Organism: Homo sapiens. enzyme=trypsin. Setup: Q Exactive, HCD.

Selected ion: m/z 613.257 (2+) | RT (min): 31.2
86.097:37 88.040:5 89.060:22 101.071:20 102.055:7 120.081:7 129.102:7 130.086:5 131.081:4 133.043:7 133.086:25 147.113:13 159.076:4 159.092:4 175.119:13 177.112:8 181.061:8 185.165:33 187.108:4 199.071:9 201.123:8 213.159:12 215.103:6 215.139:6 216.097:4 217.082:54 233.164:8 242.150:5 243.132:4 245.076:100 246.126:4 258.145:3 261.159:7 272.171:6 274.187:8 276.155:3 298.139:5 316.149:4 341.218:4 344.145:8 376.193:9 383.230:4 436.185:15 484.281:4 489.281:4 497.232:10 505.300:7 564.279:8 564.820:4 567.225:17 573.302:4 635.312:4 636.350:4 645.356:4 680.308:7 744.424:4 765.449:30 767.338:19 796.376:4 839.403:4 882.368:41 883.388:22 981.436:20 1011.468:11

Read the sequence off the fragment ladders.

Precursor neutral mass is 1224.499 Da (m/z 613.257, charge state 2+).

y series, read from the C-terminus, starting from water plus a proton (19.018):
y1 147.113: +128.095 = K
y2 276.155: +129.042 = E
y3 436.185: +160.030 = C(+57.02)
y4 567.225: +131.040 = M
y5 680.308: +113.083 = L/I
y6 767.338: +87.030 = S
y7 882.368: +115.030 = D
y8 981.436: +99.068 = V
The last y ion falls 244.07 short of MH+, which corresponds to perhaps D + E, or M(+15.99) + P (order unknown)

From the N-terminus, the b series, with one proton (1.007) as its origin:
b2 245.076: +244.069 = perhaps D + E, or M(+15.99) + P (order unknown)
b3 344.145: +99.069 = V

That gives <gap 244.069>VDSLMC(+57.02)EK; these steps do not settle the rest. Leu and Ile weigh the same, so both are written L.

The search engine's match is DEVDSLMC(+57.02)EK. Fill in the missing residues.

DE accounts for the 244.069 gap (calc. 244.070).
Its calculated mass is 1224.500 Da, and the precursor gives 1224.499.

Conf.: very strong, 99%
Assignments: 86.097 [Imm-L/I], 88.040 [a1], 102.055 [Imm-E], 129.102 [y1-H2O], 130.086 [y1-NH3], 133.043 [Imm-C(cam)], 147.113 [y1], 187.108 [internal-VD-CO], 201.123 [internal-SL], 215.103 [internal-VD], 217.082 [a2], 245.076 [b2], 258.145 [y2-H2O], 276.155 [y2], 316.149 [a3], 344.145 [b3], 436.185 [y3], 567.225 [y4], 680.308 [y5], 767.338 [y6], 882.368 [y7], 981.436 [y8]